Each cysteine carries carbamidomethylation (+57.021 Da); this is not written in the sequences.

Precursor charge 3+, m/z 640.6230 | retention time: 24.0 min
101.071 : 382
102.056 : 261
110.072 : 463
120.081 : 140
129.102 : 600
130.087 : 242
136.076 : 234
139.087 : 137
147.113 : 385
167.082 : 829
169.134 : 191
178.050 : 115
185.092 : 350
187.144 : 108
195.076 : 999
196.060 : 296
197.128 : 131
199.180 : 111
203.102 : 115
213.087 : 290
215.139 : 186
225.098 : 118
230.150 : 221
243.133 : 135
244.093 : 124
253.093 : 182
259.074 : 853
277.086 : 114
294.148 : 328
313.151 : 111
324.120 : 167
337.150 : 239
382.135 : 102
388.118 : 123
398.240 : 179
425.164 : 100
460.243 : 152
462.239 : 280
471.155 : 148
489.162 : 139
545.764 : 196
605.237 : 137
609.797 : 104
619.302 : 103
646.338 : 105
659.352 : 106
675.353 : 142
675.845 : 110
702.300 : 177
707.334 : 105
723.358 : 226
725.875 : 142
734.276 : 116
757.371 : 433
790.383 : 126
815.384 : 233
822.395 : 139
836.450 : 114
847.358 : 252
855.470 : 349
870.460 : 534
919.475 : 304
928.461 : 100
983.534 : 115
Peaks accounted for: 147.113: y(1) +K | 294.148: y(2) +M(+15.99) | 462.239: y(4) +PA | 723.358: y(6) +FN | 919.475: y(8) +PV | 460.243: y(8)²⁺ | 707.334: y(12)²⁺ | 822.395: y(14)²⁺ +ET | 277.086: b(2) +EM(+15.99) | 129.102: y(1)-H2O | 130.087: y(1)-NH3 | 230.150: y(2)-CH4SO | 398.240: y(4)-CH4SO | 659.352: y(6)-CH4SO | 855.470: y(8)-CH4SO | 213.087: b(2)-CH4SO | 259.074: b(2)-H2O | 388.118: b(3)-H2O | 489.162: b(4)-H2O | 102.056: a(1) | 382.135: internal EDH | 110.072: imm. H | 120.081: imm. F
Peptide: EM(+15.99)ETLEDHPVFNPAM(+15.99)K (90%)
PTMs: oxidation on M2 and oxidation on M15
Elemental formula: C82H126N20O29S2
Calculated mass: 1918.8441 Da
Precursor error: +1.6 ppm
Backbone bonds with an ion: 7 of 15
Taxon: Homo sapiens
Observed mass: 1918.847 Da

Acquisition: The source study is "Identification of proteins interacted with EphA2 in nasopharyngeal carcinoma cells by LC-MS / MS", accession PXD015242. Sample species: Homo sapiens. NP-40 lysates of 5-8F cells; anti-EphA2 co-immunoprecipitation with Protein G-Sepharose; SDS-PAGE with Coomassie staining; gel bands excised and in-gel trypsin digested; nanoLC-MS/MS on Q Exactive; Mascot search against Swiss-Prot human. Conditions of this sample: strain: 5-8F nasopharyngeal carcinoma cell line; material: cell lysate; health: nasopharyngeal carcinoma; extract: anti-EphA2 co-immunoprecipitate, SDS-PAGE in-gel tryptic digest. The peptides result from digestion with trypsin. Fragment spectra were generated by HCD and measured on Q Exactive.